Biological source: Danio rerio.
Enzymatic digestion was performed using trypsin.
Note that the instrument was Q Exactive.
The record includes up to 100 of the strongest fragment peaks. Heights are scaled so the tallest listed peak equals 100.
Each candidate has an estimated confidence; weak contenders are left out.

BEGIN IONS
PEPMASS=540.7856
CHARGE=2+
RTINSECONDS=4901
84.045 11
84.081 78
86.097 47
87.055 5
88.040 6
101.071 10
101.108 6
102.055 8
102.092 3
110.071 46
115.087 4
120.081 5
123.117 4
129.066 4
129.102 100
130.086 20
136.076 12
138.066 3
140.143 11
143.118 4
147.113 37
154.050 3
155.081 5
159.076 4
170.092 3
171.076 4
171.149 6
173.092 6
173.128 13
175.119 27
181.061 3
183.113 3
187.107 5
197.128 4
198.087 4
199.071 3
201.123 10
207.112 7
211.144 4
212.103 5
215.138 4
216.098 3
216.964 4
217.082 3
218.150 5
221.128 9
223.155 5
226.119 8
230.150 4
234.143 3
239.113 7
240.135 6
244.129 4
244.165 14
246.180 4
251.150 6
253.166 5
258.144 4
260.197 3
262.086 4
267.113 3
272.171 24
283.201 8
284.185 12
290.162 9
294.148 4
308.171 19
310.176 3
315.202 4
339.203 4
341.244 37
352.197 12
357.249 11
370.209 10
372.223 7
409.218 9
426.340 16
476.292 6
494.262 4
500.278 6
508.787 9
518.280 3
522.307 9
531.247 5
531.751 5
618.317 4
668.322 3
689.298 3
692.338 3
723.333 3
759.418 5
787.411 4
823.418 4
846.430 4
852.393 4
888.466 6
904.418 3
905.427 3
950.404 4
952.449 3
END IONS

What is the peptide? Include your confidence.
  KEESISLM[Oxidation]K (secure)

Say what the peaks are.
84.045,Imm-E-H2O
84.081,Imm-K-NH3
86.097,Imm-L/I
101.108,a1
102.055,Imm-E
129.102,y1-H2O
130.086,y1-NH3
147.113,y1
230.150,a2
240.135,b2-H2O
258.144,b2
294.148,y2
494.262,y4
759.418,a7
787.411,b7
823.418,y7
888.466,y8-CH4SO
952.449,y8

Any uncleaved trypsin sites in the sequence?
The enzyme failed to cut after K1, giving a count of 1.

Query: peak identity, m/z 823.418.
m/z 823.418 is identified as y7, representing the last 7 residues (ESISLMK), charge 1+.

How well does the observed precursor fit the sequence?
The theoretical m/z is 540.7839, which gives an error of +3.1 ppm.

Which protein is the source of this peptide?
Structural maintenance of chromosomes protein (smc3, Q803N2), residues 172 to 180.